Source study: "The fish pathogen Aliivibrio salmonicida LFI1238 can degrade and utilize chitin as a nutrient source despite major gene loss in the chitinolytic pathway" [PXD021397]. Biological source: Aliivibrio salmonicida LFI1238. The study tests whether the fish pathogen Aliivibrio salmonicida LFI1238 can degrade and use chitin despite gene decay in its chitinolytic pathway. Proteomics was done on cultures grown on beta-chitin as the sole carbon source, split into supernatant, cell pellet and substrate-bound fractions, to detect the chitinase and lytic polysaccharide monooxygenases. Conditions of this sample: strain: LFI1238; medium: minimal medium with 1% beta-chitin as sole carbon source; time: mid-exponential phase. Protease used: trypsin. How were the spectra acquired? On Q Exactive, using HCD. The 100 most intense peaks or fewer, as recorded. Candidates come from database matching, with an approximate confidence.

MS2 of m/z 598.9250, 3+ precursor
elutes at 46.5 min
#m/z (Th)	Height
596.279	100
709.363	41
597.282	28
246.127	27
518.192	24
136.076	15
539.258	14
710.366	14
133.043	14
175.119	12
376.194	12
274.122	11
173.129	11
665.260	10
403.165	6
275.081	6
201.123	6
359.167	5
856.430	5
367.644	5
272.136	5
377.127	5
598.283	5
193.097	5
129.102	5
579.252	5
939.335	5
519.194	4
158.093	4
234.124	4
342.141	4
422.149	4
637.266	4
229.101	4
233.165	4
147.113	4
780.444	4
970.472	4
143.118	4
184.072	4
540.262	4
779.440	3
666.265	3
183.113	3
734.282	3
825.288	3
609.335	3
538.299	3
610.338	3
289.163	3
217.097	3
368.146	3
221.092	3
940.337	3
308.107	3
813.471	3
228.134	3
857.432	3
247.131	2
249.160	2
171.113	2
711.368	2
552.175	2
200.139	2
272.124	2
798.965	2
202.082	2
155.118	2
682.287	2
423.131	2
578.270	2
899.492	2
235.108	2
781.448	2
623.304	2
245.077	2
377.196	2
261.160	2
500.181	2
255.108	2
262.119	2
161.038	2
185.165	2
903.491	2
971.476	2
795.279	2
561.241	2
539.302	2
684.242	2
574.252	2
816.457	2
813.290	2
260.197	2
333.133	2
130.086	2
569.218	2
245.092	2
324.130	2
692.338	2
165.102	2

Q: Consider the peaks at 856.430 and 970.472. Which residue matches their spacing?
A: The observed gap, 114.042, agrees with the residue mass of asparagine (N), 114.043.

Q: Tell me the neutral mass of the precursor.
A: 1793.753 Da, from (m/z − 1.00728) × 3.

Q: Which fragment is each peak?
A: 133.043 a1, 136.076 immonium Y, 143.118 internal-LG-CO, 158.093 y1-NH3, 171.113 internal-LG, 175.119 y1, 184.072 internal-SN-H2O, 193.097 internal-GY-CO, 202.082 internal-SN, 221.092 internal-GY, 233.165 internal-FL-CO, 234.124 internal-NF-CO, 245.077 internal-ED, 246.127 a2, 247.131 a2 iso1, 261.160 internal-FL, 262.119 internal-NF, 272.136 y2-NH3, 274.122 b2, 275.081 internal-C[+57.0215]N, 289.163 y2, 308.107 internal-FC[+57.0215], 359.167 y3-NH3, 376.194 y3, 377.196 y3 iso1, 403.165 b3, 422.149 internal-FC[+57.0215]N, 423.131 internal-DFC[+57.0215], 500.181 b4-H2O, 518.192 b4, 519.194 b4 iso1, 539.258 y4, 540.262 y4 iso1, 552.175 internal-EDFC[+57.0215], 569.218 internal-FC[+57.0215]NF, 578.270 y5-H2O, 579.252 y5-NH3, 596.279 y5, 597.282 y5 iso1, 598.283 y5 iso2, 637.266 a5, 665.260 b5, 666.265 b5 iso1, 692.338 y6-NH3, 709.363 y6, 710.366 y6 iso1, 711.368 y6 iso2, 825.288 b6, 856.430 y7, 857.432 y7 iso1, 939.335 b7, 940.337 b7 iso1, 970.472 y8, 971.476 y8 iso1

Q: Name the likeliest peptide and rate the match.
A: C[+57.0215]IEDFC[+57.0215]NFLGYSNR (99%)